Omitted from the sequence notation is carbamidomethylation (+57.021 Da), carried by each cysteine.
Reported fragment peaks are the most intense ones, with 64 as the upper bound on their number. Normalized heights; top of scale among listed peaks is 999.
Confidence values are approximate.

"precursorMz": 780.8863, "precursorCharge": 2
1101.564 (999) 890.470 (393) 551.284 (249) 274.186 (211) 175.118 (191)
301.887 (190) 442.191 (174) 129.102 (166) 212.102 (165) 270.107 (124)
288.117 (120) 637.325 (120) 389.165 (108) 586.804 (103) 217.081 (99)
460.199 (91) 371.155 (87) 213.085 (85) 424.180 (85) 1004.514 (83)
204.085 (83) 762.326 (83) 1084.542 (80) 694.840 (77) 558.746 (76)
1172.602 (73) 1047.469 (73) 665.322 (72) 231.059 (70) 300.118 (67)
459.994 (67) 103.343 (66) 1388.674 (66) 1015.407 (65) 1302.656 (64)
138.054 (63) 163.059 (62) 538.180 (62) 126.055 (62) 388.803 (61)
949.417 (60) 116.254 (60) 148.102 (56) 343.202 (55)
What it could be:
1) ATDTAPNPKFDEVR	confident
Chemical formula: C67H105N19O24
Monoisotopic mass: 1559.7580 Da
Bond coverage: 9 of 13
Precursor neutral mass: 1559.758 Da
Order not fixed by the main ion series: A1-T2, P8-K9, F10-E12
Marked peaks: y1 (175.118), internal-PN (212.102), internal-TD (217.081), b3-H2O (270.107), y2 (274.186), b3 (288.117), b4-H2O (371.155), b4 (389.165), b5-H2O (442.191), b5 (460.199), y9(2+) (551.284), y10(2+) (586.804), y11(2+) (637.325), y5 (665.322), y12(2+) (694.840), y7 (890.470), y8 (1004.514), y9-NH3 (1084.542), y9 (1101.564), y10 (1172.602), y12 (1388.674)

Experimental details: Organism of origin: Stylophora pistillata. Recorded for this sample: material: skeleton (cleaned skeletal powder); treatment: BS3 cross-linking; extract: EDTA-insoluble skeletal organic matrix. The protein sample was treated with trypsin for digestion. Data were collected on Q Exactive HF.